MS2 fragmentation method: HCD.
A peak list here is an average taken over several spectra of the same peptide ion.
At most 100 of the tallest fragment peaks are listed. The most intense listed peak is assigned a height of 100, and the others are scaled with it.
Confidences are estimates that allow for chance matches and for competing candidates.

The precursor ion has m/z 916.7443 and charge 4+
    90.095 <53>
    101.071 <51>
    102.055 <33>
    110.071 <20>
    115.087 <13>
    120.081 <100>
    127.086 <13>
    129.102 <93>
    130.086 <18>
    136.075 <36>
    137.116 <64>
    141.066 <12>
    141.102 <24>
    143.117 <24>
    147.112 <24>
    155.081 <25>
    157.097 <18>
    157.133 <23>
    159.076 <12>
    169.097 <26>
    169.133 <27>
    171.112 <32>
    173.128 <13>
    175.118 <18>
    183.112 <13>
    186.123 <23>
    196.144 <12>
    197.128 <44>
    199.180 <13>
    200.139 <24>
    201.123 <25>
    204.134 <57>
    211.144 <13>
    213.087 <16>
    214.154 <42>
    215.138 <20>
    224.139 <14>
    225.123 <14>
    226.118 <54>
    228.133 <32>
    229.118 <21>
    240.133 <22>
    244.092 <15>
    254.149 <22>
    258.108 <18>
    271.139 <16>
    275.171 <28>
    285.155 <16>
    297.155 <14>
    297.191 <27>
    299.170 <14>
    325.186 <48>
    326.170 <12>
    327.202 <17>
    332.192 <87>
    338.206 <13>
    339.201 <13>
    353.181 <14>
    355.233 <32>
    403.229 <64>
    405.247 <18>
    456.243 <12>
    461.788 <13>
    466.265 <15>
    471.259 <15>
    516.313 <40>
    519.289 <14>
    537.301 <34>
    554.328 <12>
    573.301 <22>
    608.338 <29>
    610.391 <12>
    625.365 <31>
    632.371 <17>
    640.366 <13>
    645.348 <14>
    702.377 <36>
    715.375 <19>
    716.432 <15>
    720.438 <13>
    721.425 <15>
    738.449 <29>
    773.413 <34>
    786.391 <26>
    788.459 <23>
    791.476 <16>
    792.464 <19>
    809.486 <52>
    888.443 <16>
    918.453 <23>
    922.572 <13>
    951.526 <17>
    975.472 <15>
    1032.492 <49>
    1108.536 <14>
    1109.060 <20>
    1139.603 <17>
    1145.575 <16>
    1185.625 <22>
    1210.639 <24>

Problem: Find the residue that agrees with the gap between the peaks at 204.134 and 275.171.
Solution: The two peaks differ by 71.037; this matches alanine (A), residue mass 71.037.

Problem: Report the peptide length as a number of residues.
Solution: Number of residues: 38.

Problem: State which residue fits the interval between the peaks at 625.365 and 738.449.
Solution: The spacing of 113.084 matches leucine or isoleucine (L/I), whose residue mass is 113.084.

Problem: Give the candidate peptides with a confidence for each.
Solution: QLIQAALALEGVQLGAALEREGSSLLGSDAGELAGAGK 99%

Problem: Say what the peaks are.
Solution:
m/z 101.071: a1
m/z 102.055: Imm-E
m/z 129.102: y1-18
m/z 130.086: y1-17
m/z 147.112: y1
m/z 186.123: y2-18
m/z 204.134: y2
m/z 214.154: a2
m/z 224.139: b2-18
m/z 225.123: b2-17
m/z 244.092: int(DAG)
m/z 258.108: int(AGE)
m/z 271.139: int(QAA)
m/z 275.171: y3
m/z 285.155: int(GVQ)
m/z 299.170: int(QLG)
m/z 327.202: int(AALA)
m/z 332.192: y4
m/z 338.206: b3-17
m/z 355.233: b3
m/z 403.229: y5
m/z 466.265: b4-17
m/z 516.313: y6
m/z 537.301: b5-17
m/z 554.328: b5
m/z 608.338: b6-17
m/z 625.365: b6
m/z 702.377: y8
m/z 720.438: b7-18
m/z 721.425: b7-17
m/z 738.449: b7
m/z 773.413: y9
m/z 791.476: b8-18
m/z 792.464: b8-17
m/z 809.486: b8
m/z 888.443: y10
m/z 922.572: b9
m/z 975.472: y11
m/z 1032.492: y12
m/z 1145.575: y13

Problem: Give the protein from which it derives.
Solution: 4-hydroxy-tetrahydrodipicolinate reductase (dapB, P04036), residues 20 to 57.

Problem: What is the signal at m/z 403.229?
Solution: The identity of the m/z 403.229 peak is y5: the last 5 residues (AGAGK), charge 1+.

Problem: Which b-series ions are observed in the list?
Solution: b3, b5, b6, b7, b8 and b9.